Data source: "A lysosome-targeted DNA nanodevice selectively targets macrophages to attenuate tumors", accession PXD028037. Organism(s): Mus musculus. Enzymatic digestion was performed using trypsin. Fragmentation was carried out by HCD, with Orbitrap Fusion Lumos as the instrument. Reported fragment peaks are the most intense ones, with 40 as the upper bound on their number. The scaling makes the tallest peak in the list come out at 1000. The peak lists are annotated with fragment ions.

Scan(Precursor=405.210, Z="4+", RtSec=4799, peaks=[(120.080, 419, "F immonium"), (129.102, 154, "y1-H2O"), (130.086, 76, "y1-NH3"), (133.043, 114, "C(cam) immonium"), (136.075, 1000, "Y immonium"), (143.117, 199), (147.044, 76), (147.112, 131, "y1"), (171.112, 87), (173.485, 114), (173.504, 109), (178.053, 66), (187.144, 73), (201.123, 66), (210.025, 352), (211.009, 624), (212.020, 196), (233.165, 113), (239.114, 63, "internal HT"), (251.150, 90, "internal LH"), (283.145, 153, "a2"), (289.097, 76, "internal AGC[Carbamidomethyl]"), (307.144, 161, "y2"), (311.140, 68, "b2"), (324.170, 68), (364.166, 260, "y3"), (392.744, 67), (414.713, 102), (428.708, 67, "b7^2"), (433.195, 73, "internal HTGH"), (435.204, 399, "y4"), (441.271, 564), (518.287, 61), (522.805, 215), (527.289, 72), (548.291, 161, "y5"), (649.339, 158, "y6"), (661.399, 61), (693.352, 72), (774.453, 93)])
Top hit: YFLHTGHLTIAGC[Carbamidomethyl]K, very strong
Mods: carbamidomethylation on C13
Intensity explained: 51%
Bonds covered: 8 of 13
Protein's organism: Mus musculus
Stretches of unproven order: Y1-F2, L3-H7